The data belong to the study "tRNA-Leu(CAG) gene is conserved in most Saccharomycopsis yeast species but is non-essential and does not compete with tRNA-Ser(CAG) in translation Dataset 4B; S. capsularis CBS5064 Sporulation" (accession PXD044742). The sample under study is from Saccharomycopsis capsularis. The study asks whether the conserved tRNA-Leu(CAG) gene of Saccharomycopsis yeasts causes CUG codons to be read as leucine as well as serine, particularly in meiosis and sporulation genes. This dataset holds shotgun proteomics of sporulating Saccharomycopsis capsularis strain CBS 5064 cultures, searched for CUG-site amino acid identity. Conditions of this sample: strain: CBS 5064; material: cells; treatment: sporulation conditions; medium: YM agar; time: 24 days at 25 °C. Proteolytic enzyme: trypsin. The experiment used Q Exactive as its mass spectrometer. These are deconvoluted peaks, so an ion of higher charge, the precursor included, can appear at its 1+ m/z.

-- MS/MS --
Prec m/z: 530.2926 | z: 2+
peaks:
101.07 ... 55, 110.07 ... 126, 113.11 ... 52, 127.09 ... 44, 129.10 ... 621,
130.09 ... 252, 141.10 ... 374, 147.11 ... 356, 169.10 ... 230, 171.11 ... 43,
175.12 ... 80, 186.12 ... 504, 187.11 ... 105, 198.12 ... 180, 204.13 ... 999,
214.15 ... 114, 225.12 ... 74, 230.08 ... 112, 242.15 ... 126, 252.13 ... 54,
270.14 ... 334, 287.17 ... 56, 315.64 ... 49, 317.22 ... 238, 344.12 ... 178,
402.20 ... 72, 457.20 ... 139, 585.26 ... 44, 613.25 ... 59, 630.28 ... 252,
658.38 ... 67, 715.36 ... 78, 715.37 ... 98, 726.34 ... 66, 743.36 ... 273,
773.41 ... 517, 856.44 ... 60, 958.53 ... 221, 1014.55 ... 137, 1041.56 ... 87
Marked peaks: y1 +K = 147.11, y2 +G = 204.13, y3 +L = 317.22, y6 +NNL = 658.38, y7 +D = 773.41, y8 +K[Carbamidomethyl] = 958.53, b2 +TK[Carbamidomethyl] = 287.17, b3 +D = 402.20, b5 +NN = 630.28, b5(2+) = 315.64, b6 +L = 743.36, b7 +L = 856.44, y1-H2O = 129.10, y1-NH3 = 130.09, y2-H2O = 186.12, y2-NH3 = 187.11, b2-NH3 = 270.14, b5-NH3 = 613.25, b6-NH3 = 726.34, a6 = 715.37, int. LG = 171.11, int. DN = 230.08, int. DNN = 344.12, int. DNNL = 457.20
Shortlist:
1. TK[Carbamidomethyl]DNNLLGK	fairly high, 90%
Molecular formula: C44H78N14O16
Monoisotopic mass: 1058.5720 Da
Error: -1.3 ppm
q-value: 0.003
Precursor neutral mass: 1058.571 Da
Stretches of unproven order: none